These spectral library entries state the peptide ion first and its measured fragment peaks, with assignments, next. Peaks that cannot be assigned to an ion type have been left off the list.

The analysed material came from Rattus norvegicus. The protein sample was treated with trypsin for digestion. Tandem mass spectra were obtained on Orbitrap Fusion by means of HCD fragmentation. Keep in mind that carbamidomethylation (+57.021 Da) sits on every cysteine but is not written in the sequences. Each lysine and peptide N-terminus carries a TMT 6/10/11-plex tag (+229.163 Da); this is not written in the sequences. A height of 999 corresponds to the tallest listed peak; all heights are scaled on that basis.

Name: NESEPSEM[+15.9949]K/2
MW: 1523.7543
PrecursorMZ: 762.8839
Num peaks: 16
230.17 999 intact tag
316.22 98 a1+
344.21 184 b1+
376.28 280 y1+
445.26 202 a2+
459.31 274 y2-CH4SO+
473.26 397 b2+
532.29 91 a3+
560.29 264 b3+
661.34 291 a4+
671.32 67 b4-H2O+
689.33 492 b4+
772.44 441 y5-CH4SO+
974.46 86 a7+
1002.46 79 b7+
1003.46 98 b7+ isotope
Certainty: 0.99